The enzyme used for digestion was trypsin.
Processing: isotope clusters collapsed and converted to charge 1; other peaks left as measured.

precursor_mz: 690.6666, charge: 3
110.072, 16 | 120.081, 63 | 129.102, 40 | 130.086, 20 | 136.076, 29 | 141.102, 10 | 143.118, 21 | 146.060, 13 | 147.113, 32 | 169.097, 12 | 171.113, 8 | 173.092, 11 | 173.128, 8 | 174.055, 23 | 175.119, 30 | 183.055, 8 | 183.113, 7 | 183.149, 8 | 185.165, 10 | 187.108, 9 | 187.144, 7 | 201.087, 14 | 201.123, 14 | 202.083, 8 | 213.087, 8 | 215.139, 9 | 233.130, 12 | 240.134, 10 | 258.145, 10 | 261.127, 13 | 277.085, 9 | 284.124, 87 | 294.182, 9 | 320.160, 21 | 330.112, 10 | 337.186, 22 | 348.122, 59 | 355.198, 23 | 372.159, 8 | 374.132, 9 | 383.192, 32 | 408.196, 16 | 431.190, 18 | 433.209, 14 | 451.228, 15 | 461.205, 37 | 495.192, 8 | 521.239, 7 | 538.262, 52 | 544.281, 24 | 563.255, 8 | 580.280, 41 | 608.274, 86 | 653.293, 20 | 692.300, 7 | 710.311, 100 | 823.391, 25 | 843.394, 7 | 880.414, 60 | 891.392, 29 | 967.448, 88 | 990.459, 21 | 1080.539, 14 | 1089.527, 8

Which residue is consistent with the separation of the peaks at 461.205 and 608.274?
Observed 147.069, residue mass 147.068, matched to phenylalanine (F).

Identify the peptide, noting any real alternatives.
AEM[+15.9949]LFPADVLSGLGDSNW[+3.9949]K, 90%

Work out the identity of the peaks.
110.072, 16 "?" | 120.081, 63 "F immonium" | 129.102, 40 "y1-18" | 130.086, 20 "y1-17" | 136.076, 29 "?" | 141.102, 10 "?" | 143.118, 21 "internal-GL-28" | 146.060, 13 "?" | 147.113, 32 "y1" | 169.097, 12 "y2(2+)" | 171.113, 8 "internal-GL" | 173.092, 11 "a2" | 173.128, 8 "internal-LS-28" | 174.055, 23 "?" | 175.119, 30 "?" | 183.055, 8 "?" | 183.113, 7 "internal-LS-18" | 183.149, 8 "?" | 185.165, 10 "?" | 187.108, 9 "?" | 187.144, 7 "?" | 201.087, 14 "b2" | 201.123, 14 "internal-LS" | 202.083, 8 "internal-SN" | 213.087, 8 "?" | 215.139, 9 "?" | 233.130, 12 "internal-M[+15.9949]L-28" | 240.134, 10 "internal-LSG-18" | 258.145, 10 "internal-LSG" | 261.127, 13 "internal-M[+15.9949]L" | 277.085, 9 "internal-EM[+15.9949]" | 284.124, 87 "b3-64" | 294.182, 9 "?" | 320.160, 21 "y2-17" | 330.112, 10 "b3-18" | 337.186, 22 "y2" | 348.122, 59 "b3" | 355.198, 23 "?" | 372.159, 8 "?" | 374.132, 9 "internal-GDSN" | 383.192, 32 "internal-PADV" | 408.196, 16 "internal-M[+15.9949]LF" | 431.190, 18 "internal-FPAD" | 433.209, 14 "a4" | 451.228, 15 "y3" | 461.205, 37 "b4" | 495.192, 8 "?" | 521.239, 7 "y4-17" | 538.262, 52 "y4" | 544.281, 24 "?" | 563.255, 8 "?" | 580.280, 41 "a5" | 608.274, 86 "b5" | 653.293, 20 "y5" | 692.300, 7 "y6-18" | 710.311, 100 "y6" | 823.391, 25 "y7" | 843.394, 7 "?" | 880.414, 60 "y8" | 891.392, 29 "b8" | 967.448, 88 "y9" | 990.459, 21 "b9" | 1080.539, 14 "y10" | 1089.527, 8 "?"

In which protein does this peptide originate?
Protein mini spindles isoform X1 (LOC118270971, A0A9R0DS53, Spodoptera frugiperda), residues 580 to 598; the same sequence is also encoded elsewhere (other genes: 2).

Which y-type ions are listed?
y1, y2, y3, y4, y5, y6, y7, y8, y9 and y10.

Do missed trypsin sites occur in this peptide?
No missed sites.